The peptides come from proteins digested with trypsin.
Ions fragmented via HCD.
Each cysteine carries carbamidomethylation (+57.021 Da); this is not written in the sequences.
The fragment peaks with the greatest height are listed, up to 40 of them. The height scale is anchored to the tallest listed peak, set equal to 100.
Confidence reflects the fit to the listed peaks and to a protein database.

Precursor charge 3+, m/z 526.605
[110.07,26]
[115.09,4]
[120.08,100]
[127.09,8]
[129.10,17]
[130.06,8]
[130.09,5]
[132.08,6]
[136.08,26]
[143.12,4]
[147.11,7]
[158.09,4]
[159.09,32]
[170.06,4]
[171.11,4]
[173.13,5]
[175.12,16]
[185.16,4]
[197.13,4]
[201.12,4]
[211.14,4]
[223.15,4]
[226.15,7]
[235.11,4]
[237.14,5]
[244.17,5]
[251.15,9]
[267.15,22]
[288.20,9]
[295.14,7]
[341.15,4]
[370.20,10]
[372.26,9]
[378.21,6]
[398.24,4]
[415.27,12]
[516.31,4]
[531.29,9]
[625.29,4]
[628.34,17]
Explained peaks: 175.12 y1; 288.20 y2; 531.29 y5; 628.34 y6; 251.15 b2; 158.09 y1-NH3; 370.20 b3-H2O; 223.15 a2; 341.15 int PGGE; 110.07 imm. H; 136.08 imm. Y; 159.09 imm. W
Rank 1: HLHVYNWPGGELR
Match confidence: highly likely
Explained intensity: 37% | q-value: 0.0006 | Order not fixed by the main ion series: H1-L2, H3-W7, G9-E11